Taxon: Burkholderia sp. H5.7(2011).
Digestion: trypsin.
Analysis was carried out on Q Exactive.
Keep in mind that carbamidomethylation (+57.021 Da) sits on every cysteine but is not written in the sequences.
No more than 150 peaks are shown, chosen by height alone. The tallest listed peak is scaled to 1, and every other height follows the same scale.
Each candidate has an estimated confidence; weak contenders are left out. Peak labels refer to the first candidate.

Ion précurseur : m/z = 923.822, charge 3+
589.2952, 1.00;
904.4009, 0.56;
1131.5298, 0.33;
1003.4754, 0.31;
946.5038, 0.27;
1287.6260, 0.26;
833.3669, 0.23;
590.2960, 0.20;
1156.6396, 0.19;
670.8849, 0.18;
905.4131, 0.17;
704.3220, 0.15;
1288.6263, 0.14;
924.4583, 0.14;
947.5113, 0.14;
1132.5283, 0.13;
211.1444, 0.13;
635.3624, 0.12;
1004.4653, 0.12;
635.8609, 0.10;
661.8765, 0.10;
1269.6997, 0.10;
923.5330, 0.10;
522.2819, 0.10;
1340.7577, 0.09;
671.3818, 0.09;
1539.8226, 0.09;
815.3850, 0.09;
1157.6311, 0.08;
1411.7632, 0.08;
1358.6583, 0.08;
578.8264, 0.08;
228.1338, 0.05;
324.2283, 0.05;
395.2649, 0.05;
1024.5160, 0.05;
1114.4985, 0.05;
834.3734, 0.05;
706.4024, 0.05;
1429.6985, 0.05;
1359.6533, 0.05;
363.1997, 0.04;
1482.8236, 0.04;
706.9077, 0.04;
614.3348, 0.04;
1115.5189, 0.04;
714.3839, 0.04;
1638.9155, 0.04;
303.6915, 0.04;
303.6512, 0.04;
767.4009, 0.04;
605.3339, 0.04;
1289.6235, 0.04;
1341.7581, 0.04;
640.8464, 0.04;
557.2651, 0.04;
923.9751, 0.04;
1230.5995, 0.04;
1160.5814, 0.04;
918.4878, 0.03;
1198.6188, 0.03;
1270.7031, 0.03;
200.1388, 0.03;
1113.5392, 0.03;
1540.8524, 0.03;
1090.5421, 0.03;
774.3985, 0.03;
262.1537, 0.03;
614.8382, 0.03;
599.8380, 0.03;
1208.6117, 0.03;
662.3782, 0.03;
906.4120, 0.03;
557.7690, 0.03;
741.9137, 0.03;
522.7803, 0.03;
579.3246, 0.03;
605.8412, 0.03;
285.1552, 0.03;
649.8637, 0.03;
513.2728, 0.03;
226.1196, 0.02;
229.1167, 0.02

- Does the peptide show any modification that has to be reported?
  No, nothing to report.

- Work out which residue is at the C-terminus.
  R, that is, arginine.

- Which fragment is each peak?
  [(200.1388, "int. VQ-CO"), (211.1444, "int. LP"), (228.1338, "int. VQ"), (262.1537, "y2"), (285.1552, "int. GVQ"), (324.2283, "int. LPL"), (363.1997, "y3"), (395.2649, "int. PLLA"), (513.2728, "b9-H2O++"), (522.2819, "b9++"), (522.7803, "b9++ isotope"), (557.2651, "y10-H2O++"), (557.7690, "y10-H2O++ isotope"), (578.8264, "b10++"), (579.3246, "b10++ isotope"), (589.2952, "y5"), (590.2960, "y5 isotope"), (635.3624, "b11++"), (635.8609, "b11++ isotope"), (661.8765, "b12-H2O++"), (662.3782, "b12-H2O++ isotope"), (670.8849, "b12++"), (671.3818, "b12++ isotope"), (704.3220, "y6"), (706.4024, "b13++"), (706.9077, "b13++ isotope"), (741.9137, "b14++"), (833.3669, "y7"), (834.3734, "y7 isotope"), (904.4009, "y8"), (946.5038, "b8"), (947.5113, "b8 isotope"), (1003.4754, "y9"), (1114.4985, "y10-NH3"), (1131.5298, "y10"), (1132.5283, "y10 isotope"), (1156.6396, "b10"), (1230.5995, "y11"), (1287.6260, "y12"), (1288.6263, "y12 isotope"), (1289.6235, "y12 2nd isotope"), (1340.7577, "b12"), (1341.7581, "b12 isotope"), (1358.6583, "y13"), (1359.6533, "y13 isotope"), (1429.6985, "y14"), (1482.8236, "b14"), (1638.9155, "b16")]

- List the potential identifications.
  GRIFEETLPLLAAAGVQVAEDPETSR, probability 99%

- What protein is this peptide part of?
  ATP phosphoribosyltransferase (hisG, A0AA88ZAP8, Burkholderia cepacia), residues 12 to 37 (not unique: other genes encoding it, 1).

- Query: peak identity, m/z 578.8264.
  mz=578.8264; ion=b10++; description=the first 10 residues (GRIFEETLPL), charge 2+

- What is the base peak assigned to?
  The ion observed at m/z 589.2952 is y5. It represents the last 5 residues (PETSR), charge 1+.